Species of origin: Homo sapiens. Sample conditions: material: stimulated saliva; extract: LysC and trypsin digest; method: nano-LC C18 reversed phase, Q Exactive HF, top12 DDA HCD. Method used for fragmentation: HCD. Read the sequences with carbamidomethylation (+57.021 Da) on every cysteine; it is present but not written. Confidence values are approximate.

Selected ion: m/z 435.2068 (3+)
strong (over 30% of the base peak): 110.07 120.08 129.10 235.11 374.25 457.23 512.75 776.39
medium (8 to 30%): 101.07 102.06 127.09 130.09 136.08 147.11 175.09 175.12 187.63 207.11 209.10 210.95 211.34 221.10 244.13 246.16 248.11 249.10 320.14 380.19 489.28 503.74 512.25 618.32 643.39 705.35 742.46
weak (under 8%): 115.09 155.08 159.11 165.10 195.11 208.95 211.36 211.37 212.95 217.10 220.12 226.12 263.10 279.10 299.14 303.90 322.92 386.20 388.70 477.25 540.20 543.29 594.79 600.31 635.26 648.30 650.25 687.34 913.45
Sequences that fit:
- DFQHASEDARK [99%]
Chemical formula: C54H82N18O20
Theoretical neutral mass: 1302.5953 Da
Precursor error: +2.5 ppm
Explained intensity: 61%
Protein match: Leukocyte elastase inhibitor (SERPINB1, P30740)
Protein's organism: Homo sapiens
Precursor neutral mass: 1302.599 Da
Stretches of unproven order: A9-R10
Ion assignments: y1+ 147.11; y3+ 374.25; y3++ 187.63; y4+ 489.28; y5+ 618.32; y6+ 705.35; y7+ 776.39; y7++ 388.70; y8+ 913.45; y8++ 457.23; y10++ 594.79; b2+ 263.10; y1-H2O+ 129.10; y1-NH3+ 130.09; y5-H2O+ 600.31; y6-H2O+ 687.34; y9-H2O++ 512.25; y9-NH3++ 512.75; a2+ 235.11; internal-HA 209.10; imm Q 101.07; imm E 102.06; imm H 110.07; imm F 120.08